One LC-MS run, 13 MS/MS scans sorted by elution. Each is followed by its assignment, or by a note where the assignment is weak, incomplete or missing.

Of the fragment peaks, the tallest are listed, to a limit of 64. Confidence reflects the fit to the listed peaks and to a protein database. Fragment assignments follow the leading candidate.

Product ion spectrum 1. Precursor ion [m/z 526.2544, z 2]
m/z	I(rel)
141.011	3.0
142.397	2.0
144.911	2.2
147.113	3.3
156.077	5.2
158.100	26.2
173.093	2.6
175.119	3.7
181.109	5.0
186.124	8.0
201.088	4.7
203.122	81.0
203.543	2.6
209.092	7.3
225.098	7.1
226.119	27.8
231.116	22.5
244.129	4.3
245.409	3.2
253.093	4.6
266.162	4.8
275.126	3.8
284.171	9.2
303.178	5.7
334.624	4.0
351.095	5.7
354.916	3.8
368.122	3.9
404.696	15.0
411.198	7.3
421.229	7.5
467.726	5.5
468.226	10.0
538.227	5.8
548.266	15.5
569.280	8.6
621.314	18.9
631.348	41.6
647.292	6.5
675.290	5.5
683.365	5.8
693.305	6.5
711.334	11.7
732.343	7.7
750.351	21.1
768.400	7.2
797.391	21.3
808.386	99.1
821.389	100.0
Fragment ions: 147.113: y_1; 173.093: int AE-CO; 201.088: int AE; 203.122: a_2; 231.116: b_2; 266.162: y_2-H2O; 275.126: int HH; 284.171: y_2; 411.198: y_7++; 421.229: y_3; 621.314: y_5; 732.343: y_6-H2O; 750.351: y_6; 821.389: y_7
Rank 1: MVAEAEHHK
Probability correct: 90%

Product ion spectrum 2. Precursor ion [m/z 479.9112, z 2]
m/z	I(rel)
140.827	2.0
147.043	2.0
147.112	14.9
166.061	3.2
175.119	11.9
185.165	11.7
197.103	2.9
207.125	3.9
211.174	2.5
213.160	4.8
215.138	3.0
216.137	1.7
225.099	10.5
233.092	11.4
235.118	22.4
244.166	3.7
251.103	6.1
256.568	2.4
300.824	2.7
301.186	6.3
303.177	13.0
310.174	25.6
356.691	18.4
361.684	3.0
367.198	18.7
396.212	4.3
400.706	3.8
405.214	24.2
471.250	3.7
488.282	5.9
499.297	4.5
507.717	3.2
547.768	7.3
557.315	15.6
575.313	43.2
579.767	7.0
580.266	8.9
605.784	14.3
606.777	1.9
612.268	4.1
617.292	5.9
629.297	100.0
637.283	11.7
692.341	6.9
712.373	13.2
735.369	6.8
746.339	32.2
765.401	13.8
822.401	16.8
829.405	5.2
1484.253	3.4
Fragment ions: no assignments
Rank 1: no reliable match

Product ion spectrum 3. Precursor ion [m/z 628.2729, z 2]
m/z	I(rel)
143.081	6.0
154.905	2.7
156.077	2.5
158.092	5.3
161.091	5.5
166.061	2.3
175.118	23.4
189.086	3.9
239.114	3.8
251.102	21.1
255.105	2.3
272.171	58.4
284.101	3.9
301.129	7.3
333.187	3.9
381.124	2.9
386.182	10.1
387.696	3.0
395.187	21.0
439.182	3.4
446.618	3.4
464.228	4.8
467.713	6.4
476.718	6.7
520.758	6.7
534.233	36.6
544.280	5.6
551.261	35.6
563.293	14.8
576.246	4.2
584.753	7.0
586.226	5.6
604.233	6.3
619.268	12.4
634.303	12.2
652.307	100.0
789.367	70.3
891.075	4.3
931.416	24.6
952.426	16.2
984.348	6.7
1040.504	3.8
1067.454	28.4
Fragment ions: no assignments
Rank 1: not identified

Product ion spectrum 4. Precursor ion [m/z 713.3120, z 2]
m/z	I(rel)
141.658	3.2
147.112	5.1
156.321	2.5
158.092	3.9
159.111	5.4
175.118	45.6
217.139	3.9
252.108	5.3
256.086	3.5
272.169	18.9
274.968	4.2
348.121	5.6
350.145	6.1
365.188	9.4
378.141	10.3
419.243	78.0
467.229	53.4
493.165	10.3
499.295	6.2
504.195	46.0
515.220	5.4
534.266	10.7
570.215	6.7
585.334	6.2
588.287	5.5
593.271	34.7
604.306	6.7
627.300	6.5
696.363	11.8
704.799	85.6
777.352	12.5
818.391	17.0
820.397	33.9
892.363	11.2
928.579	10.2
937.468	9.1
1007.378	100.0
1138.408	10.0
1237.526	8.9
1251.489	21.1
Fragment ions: 158.092: y_1-NH3; 175.118: y_1; 350.145: a_3; 378.141: b_3; 419.243: y_3; 467.229: y_7++; 493.165: b_4; 504.195: b_8++; 515.220: int DRNE; 534.266: y_4; 593.271: y_9++; 704.799: precursor-NH3++; 777.352: y_6; 1007.378: b_8; 1138.408: b_9; 1251.489: b_10
Rank 1: [Gln->pyro-Glu]-QEHDRNEDMIR
Probability correct: 99%

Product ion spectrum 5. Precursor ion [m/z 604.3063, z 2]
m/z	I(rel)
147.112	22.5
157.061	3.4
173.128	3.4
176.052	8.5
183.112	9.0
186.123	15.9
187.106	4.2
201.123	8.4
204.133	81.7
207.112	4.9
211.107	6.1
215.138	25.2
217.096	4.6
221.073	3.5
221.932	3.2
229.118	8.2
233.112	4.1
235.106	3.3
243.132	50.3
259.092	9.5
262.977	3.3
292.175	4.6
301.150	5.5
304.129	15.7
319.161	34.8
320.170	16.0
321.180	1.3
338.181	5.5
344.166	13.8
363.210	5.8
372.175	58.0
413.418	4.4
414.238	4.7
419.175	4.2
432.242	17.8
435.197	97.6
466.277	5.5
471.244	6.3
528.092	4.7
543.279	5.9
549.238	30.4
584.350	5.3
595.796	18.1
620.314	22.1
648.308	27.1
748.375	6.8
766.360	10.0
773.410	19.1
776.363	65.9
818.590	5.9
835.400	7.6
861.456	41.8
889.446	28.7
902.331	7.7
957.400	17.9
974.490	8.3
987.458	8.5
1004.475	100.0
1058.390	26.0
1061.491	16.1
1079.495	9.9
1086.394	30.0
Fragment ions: no assignments
Rank 1: no confident match

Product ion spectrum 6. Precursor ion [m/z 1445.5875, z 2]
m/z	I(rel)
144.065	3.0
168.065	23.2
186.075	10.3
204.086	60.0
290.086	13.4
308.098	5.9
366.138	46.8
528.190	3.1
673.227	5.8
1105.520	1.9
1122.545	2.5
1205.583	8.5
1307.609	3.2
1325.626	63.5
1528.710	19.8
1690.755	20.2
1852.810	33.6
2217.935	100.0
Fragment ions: no assignments
Rank 1: no reliable match

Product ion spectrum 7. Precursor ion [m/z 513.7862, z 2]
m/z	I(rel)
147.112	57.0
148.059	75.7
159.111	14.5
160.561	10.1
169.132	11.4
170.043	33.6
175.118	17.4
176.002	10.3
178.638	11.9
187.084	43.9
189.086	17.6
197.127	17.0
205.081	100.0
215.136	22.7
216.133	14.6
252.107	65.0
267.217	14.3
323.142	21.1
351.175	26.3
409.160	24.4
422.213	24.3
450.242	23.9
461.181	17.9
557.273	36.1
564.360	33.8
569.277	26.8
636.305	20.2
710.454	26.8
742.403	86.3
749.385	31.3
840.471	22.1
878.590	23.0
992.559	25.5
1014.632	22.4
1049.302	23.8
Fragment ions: no assignments
Rank 1: not identified

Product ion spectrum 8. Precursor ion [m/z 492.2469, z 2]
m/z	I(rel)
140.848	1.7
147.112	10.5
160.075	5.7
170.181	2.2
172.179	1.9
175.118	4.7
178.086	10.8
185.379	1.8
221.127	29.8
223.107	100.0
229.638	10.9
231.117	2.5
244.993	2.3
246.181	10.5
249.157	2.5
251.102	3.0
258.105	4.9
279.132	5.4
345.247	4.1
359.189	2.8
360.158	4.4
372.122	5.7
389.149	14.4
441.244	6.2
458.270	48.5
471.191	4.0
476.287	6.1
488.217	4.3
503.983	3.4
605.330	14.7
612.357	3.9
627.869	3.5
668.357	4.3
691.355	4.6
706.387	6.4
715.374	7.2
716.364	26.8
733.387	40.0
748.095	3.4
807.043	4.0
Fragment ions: 147.112: y_1; 223.107: a_2; 231.117: int MV; 246.181: y_2; 251.102: b_2; 258.105: int QE; 345.247: y_3; 360.158: int EMV; 389.149: int QEM; 476.287: y_4; 488.217: int QEMV; 605.330: y_5; 715.374: y_6-H2O; 716.364: y_6-NH3; 733.387: y_6
Rank 1: SYQEMVVK
Probability correct: 98%

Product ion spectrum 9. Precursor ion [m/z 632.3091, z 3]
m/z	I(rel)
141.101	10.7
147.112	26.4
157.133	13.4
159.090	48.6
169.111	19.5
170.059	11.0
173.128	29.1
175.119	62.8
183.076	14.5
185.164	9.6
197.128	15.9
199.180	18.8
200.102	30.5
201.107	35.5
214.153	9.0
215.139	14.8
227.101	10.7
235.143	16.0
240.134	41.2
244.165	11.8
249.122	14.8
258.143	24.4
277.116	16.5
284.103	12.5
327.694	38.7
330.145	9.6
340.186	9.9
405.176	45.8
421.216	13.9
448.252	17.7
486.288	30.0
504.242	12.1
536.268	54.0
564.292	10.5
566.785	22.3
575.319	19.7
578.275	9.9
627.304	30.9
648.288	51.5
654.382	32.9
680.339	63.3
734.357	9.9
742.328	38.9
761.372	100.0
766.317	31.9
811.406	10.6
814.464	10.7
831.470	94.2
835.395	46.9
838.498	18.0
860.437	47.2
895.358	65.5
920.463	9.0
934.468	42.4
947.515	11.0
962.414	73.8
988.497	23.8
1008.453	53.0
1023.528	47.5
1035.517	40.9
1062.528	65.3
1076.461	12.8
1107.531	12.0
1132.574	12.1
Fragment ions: no assignments
Rank 1: no confident match

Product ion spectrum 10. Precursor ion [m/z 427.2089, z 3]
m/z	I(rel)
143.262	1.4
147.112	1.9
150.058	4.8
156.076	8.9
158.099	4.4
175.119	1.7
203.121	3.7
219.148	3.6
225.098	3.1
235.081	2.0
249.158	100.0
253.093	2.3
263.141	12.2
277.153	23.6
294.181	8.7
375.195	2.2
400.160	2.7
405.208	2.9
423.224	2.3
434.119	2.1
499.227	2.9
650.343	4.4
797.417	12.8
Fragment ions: no assignments
Rank 1: unknown

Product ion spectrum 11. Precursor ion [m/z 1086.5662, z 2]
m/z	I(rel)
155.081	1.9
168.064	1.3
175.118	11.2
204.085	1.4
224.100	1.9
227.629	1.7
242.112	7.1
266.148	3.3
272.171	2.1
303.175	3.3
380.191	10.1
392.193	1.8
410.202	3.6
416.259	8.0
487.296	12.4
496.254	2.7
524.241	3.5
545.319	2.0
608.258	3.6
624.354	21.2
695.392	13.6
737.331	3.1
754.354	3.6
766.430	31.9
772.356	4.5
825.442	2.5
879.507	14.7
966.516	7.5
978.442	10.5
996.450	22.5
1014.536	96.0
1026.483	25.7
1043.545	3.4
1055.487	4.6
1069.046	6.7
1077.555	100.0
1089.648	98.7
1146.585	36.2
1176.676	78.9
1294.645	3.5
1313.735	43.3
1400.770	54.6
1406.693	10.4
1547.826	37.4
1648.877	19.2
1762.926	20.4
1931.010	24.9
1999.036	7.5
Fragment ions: no assignments
Rank 1: no reliable match

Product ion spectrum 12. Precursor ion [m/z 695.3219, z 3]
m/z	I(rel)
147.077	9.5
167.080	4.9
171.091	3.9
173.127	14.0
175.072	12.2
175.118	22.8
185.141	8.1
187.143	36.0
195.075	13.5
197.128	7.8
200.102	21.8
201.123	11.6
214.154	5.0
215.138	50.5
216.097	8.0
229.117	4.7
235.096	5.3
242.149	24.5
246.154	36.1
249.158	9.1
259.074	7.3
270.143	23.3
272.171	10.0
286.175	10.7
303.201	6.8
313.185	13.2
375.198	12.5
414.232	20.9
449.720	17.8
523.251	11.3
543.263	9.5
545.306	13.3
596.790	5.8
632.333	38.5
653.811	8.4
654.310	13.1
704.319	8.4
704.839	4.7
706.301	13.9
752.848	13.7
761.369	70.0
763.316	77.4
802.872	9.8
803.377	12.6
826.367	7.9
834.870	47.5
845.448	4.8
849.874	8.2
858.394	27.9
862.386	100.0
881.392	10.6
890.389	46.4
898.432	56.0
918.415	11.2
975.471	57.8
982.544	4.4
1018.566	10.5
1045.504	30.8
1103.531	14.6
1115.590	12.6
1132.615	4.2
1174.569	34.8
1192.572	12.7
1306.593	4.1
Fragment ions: no assignments
Rank 1: no reliable match
Seems to contain ions of: TLAQIVGSEDEAR [z=2] - 175.118: y_1; 215.138: b_2; 246.154: y_2; 286.175: b_3; 375.198: y_3; 414.232: b_4; 706.301: y_6; 862.386: y_8; 975.471: y_9; 1103.531: y_10; 1174.569: y_11

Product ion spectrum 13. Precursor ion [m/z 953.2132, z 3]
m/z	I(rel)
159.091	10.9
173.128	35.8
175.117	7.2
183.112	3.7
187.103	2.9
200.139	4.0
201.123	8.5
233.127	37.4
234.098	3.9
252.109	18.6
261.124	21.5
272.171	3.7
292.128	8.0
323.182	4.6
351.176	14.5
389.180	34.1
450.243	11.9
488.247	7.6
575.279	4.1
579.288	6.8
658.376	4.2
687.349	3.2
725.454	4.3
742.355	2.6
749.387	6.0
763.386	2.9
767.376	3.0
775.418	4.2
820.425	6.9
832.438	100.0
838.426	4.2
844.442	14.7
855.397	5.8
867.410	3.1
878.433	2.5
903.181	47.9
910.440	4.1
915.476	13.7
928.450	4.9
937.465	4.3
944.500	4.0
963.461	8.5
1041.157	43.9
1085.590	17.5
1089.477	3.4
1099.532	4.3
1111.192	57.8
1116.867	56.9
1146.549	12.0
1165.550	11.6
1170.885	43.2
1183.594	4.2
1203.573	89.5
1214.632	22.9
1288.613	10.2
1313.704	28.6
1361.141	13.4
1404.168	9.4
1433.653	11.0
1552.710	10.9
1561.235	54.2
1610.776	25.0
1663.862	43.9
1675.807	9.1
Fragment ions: no assignments
Rank 1: unidentified

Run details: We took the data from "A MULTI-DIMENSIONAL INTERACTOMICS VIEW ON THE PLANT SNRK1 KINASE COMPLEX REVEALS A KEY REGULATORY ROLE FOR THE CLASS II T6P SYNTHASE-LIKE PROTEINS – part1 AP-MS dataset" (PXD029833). The sample is from Arabidopsis thaliana. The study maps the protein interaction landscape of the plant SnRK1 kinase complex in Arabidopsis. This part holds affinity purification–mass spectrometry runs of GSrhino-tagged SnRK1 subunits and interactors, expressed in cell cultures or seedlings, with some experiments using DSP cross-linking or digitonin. GSrhino tag affinity purification on IgG magnetic beads from total protein extracts (some with DSP cross-linking or digitonin, or TAP), on-bead or in-solution Trypsin/Lys-C digestion, label-free LC-MS/MS on LTQ Orbitrap Velos or Q Exactive. Proteins were digested with trypsin.